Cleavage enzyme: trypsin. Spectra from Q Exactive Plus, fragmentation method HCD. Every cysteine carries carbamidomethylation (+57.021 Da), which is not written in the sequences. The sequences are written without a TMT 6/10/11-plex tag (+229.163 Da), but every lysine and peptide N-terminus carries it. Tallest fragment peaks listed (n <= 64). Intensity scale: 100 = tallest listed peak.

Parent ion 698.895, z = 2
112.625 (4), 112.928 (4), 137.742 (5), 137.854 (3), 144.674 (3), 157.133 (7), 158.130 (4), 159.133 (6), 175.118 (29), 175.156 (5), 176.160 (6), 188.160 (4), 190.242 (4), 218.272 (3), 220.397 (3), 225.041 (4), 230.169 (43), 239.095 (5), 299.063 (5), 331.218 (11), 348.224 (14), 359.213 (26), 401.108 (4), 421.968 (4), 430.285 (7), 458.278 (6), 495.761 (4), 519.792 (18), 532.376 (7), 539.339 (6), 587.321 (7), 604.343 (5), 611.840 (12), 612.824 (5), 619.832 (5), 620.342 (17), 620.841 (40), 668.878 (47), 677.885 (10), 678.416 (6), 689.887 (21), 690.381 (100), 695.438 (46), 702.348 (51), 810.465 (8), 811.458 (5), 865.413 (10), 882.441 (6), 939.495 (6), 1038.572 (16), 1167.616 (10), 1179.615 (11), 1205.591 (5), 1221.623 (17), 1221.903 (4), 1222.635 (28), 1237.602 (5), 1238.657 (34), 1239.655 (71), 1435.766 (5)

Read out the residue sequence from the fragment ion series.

The precursor m/z of 698.895 at charge 2+ translates to a neutral mass of 1395.775 Da.

y-ion ladder, read starting at the C-terminus, from H2O plus a proton (19.018):
y1 175.118: +156.100 = R
y2 532.376: +357.258 = K(+229.16)
y3 695.438: +163.062 = Y
y4 810.465: +115.027 = D
y6 1038.572: +228.107 = a mass that would fit D + L/I, or E + V, or M + P
Whole peptide (MH+) minus the last y ion: 358.21 = E with the terminal +229.16

Series: b; read from: N-terminus; start: a proton (1.007):
b1 359.213: +358.206 = E with the terminal +229.16
b2 458.278: +99.065 = V
b3 587.321: +129.043 = E
b4 702.348: +115.027 = D
b5 865.413: +163.065 = Y
Last b ion to MH+ minus water: 513.36 = a mass that would fit K(+229.16) + R

The peptide that matches is EVEDYKR, with a calculated mass of 1395.776 Da.

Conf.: 99%
What each peak is: 175.118 y1; 532.376 y2; 695.438 y3; 810.465 y4; 1038.572 y6; 519.792 y6^2; 359.213 b1; 458.278 b2; 587.321 b3; 702.348 b4; 865.413 b5; 611.840 b6^2; 678.416 y3-NH3; 331.218 a1; 430.285 a2; 689.887 precursor-H2O^2; 690.381 precursor-NH3^2; 230.169 whole tag